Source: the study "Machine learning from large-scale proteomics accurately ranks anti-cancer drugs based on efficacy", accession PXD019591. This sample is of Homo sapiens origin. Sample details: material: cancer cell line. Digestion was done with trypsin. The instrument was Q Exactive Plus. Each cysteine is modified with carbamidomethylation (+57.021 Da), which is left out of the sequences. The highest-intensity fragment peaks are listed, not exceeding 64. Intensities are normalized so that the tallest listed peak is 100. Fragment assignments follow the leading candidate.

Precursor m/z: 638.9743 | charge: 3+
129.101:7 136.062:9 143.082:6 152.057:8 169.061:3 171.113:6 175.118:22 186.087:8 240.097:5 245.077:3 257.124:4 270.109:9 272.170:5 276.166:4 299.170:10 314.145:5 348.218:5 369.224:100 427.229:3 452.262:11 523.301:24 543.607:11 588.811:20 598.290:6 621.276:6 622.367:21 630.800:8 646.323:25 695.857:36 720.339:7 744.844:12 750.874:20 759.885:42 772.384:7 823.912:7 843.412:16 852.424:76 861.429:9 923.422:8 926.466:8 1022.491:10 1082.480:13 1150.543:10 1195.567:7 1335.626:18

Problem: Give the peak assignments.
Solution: 175.118 (y1); 272.170 (y2); 369.224 (y3); 621.276 (y5); 720.339 (y6); 744.844 (y13++); 171.113 (b2); 299.170 (b3); 427.229 (b4); 926.466 (b8); 1195.567 (b11); 598.290 (b11++); 452.262 (y4-H3PO4); 523.301 (y5-H3PO4); 622.367 (y6-H3PO4); 588.811 (y11-H3PO4++); 646.323 (y12-H3PO4++); 695.857 (y13-H3PO4++); 759.885 (y14-H3PO4++); 823.912 (y15-H3PO4++); 852.424 (y16-H3PO4++); 186.087 (internal GQ); 257.124 (internal QQ); 270.109 (internal PGD); 314.145 (internal GQQ)

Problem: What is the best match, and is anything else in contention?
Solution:
1. IGQQVDREPGDVAT(ph)PPR - 0.99

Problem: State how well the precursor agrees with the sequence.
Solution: The deviation from the calculated m/z of 638.9738 is +0.7 ppm.

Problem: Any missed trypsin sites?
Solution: The peptide has 1, after R7.